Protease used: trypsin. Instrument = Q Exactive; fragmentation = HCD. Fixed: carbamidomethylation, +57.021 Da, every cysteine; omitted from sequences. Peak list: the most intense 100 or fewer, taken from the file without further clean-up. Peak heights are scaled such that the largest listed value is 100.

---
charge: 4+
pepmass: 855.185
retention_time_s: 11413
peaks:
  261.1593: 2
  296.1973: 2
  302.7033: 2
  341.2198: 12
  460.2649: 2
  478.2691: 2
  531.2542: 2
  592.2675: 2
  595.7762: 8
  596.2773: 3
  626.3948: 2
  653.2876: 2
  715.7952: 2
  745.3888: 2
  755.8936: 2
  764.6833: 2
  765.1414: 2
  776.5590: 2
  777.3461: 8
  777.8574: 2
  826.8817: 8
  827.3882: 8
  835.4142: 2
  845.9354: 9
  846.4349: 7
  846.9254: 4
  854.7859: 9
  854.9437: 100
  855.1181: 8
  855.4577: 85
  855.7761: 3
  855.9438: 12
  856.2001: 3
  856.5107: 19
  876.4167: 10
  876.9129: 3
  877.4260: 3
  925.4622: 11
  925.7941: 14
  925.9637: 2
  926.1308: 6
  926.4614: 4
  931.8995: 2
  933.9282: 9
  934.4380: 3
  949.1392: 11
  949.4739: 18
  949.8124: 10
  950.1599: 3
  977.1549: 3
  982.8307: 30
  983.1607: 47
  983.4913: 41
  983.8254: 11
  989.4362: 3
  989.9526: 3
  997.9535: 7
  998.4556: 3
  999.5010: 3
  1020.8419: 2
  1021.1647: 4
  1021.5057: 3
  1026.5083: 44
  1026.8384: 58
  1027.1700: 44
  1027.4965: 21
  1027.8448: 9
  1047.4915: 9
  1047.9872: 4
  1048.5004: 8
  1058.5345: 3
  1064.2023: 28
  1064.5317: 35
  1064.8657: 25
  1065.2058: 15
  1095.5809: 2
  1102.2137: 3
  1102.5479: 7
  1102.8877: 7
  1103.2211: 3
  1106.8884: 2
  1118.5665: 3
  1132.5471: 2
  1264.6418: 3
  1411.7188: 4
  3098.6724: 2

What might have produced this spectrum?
{"LNIMTAGSRGPLLVQDVVFTDEMAHFDRER": "99%"}

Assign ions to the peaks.
341.2198 b3 | 460.2649 y3 | 531.2542 y8^2 | 595.7762 y9^2 | 596.2773 y9^2 M+1 | 653.2876 y10^2 | 777.3461 y12^2 | 826.8817 y13^2 | 827.3882 y13^2 M+1 | 876.4167 y14^2 | 876.9129 y14^2 M+1 | 925.4622 y24^3 | 925.7941 y24^3 M+1 | 926.1308 y24^3 M+2 | 926.4614 y24^3 M+3 | 933.9282 y15^2 | 934.4380 y15^2 M+1 | 949.1392 y25^3 | 949.4739 y25^3 M+1 | 949.8124 y25^3 M+2 | 982.8307 y26^3 | 983.1607 y26^3 M+1 | 983.4913 y26^3 M+2 | 983.8254 y26^3 M+3 | 989.4362 y16-NH3^2 | 997.9535 y16^2 | 998.4556 y16^2 M+1 | 1026.5083 y27^3 | 1026.8384 y27^3 M+1 | 1027.1700 y27^3 M+2 | 1027.4965 y27^3 M+3 | 1047.4915 y17^2 | 1047.9872 y17^2 M+1 | 1064.2023 y28^3 | 1064.5317 y28^3 M+1 | 1064.8657 y28^3 M+2 | 1065.2058 y28^3 M+3 | 1102.2137 y29^3 | 1102.5479 y29^3 M+1 | 1102.8877 y29^3 M+2 | 1103.2211 y29^3 M+3

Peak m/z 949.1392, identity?
The peak at m/z 949.1392 is assigned to y25^3, which represents the last 25 residues (AGSRGPLLVQDVVFTDEMAHFDRER), charge 3+.

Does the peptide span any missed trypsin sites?
Yes, 2; the enzyme did not cut after R9 and R28.

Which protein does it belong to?
Catalase (Cat, P24270), residues 39 to 68.

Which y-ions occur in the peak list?
y3, y8, y9, y10, y12, y13, y14, y15, y16, y17, y24, y25, y26, y27, y28 and y29.